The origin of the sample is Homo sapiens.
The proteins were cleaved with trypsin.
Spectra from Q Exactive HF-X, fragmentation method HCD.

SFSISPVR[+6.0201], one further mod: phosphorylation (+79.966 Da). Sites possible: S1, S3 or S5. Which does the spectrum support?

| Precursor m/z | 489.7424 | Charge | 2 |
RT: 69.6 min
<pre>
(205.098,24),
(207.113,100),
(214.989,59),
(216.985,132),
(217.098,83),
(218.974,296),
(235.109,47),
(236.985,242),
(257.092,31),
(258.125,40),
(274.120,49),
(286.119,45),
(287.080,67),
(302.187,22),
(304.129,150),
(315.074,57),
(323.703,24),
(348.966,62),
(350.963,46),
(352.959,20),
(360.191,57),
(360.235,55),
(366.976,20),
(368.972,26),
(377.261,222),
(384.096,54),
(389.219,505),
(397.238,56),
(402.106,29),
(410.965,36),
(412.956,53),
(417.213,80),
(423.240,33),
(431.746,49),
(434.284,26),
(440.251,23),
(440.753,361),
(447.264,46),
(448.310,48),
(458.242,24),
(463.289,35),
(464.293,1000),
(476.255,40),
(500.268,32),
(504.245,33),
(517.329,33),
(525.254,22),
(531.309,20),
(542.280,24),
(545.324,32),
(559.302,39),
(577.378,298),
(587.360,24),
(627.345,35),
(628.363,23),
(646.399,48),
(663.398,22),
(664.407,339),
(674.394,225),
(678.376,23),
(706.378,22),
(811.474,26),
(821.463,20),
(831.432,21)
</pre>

The ion evidence from b2 at 315.074, y6 at 664.407 and y7 at 811.474 matches a modified S1 and not a modification on S3. Supporting ion data: y4 at 464.293, y5 at 577.378 and y6 at 664.407. Fit: S1, not S5. Localized to S1: S[+79.9663]FSISPVR[+6.0201].

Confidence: 0.98
Identified fragments:
| m/z | ion |
|---|---|
| 207.113 | internal FS-CO |
| 217.098 | b2-H3PO4 |
| 235.109 | internal FS |
| 287.080 | a2 |
| 304.129 | b3-H3PO4 |
| 315.074 | b2 |
| 323.703 | y6-H2O^2 |
| 360.235 | y3-NH3 |
| 377.261 | y3 |
| 384.096 | b3-H2O |
| 397.238 | y7-H2O^2 |
| 402.106 | b3 |
| 417.213 | b4-H3PO4 |
| 440.753 | precursor-H3PO4^2 |
| 447.264 | y4-NH3 |
| 464.293 | y4 |
| 504.245 | b5-H3PO4 |
| 577.378 | y5 |
| 646.399 | y6-H2O |
| 664.407 | y6 |
| 811.474 | y7 |